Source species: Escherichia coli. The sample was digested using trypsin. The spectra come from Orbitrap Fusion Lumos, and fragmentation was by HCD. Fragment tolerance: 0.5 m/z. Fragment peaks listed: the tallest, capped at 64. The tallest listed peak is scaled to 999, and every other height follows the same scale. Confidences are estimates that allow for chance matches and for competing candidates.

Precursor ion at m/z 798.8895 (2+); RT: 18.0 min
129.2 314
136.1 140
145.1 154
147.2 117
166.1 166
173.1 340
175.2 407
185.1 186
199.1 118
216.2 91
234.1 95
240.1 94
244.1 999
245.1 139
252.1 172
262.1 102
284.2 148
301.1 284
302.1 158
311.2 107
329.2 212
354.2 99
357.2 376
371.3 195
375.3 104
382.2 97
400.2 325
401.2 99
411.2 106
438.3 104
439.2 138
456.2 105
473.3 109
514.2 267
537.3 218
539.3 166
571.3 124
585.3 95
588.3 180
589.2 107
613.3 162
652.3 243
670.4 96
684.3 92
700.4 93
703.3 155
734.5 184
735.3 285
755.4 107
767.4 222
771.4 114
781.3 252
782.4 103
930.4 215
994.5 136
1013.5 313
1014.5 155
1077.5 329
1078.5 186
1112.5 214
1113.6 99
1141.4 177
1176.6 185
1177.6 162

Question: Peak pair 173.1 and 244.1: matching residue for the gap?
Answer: The peaks are 71.0 apart, matching alanine (A) with residue mass 71.0.

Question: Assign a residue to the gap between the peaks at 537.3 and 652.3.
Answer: The spacing of 115.0 matches aspartate (D), whose residue mass is 115.0.

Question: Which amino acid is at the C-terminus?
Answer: Arginine (R).

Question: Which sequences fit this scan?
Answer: TAALVM[Oxidation]NIDDM[Oxidation]SKR
Certainty: almost certain, 99%

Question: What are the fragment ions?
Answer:
a2 145.1
b2 173.1
y1 175.2
a3 216.2
b3 244.1
a4 329.2
b4 357.2
b5-H2O 438.3
b5 456.2
y4 537.3
y9(2+) 571.3
b6-H2O 585.3
y5 652.3
b7-NH3 700.4
y6 767.4
y8 994.5
y9 1141.4

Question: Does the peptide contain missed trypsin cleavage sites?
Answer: 1 missed, following K13.

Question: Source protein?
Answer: UDP-3-O-(3-hydroxymyristoyl)glucosamine N-acyltransferase (lpxD, P65323), residues 316 to 329.

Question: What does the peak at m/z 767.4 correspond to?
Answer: mz=767.4; ion=y6; description=the last 6 residues (DDMSKR), charge 1+

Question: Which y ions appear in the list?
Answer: y1, y4, y5, y6, y8 and y9.